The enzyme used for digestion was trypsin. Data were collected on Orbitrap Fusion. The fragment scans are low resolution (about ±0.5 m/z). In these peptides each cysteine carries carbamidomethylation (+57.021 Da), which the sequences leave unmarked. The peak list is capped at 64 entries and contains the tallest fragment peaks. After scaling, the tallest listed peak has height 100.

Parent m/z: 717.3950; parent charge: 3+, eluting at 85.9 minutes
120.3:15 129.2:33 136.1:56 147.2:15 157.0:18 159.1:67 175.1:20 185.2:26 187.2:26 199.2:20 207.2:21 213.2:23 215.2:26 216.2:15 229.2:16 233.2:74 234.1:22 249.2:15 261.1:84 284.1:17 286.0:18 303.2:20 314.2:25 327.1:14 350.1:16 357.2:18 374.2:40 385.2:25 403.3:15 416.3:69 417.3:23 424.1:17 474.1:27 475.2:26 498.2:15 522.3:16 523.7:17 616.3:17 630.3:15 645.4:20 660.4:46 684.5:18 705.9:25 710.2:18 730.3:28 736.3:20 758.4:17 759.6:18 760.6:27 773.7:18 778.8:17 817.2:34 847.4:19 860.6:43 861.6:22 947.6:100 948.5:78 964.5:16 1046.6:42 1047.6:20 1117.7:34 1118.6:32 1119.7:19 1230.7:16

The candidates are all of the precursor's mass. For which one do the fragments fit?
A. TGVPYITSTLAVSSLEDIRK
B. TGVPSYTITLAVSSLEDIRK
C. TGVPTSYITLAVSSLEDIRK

A, peptide TGVPYITSTLAVSSLEDIRK.

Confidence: near certain
Assigned peaks: y1-H2O at 129.2, immonium Y at 136.1, y1 at 147.2, b2 at 159.1, y2 at 303.2, y3 at 416.3, y3+i at 417.3, y5 at 660.4, y13(2+) at 710.2, y14(2+) at 760.6, y15(2+) at 817.2, y7 at 860.6, y7+i at 861.6, y8 at 947.6, y9 at 1046.6, y9+i at 1047.6, y10 at 1117.7, y11 at 1230.7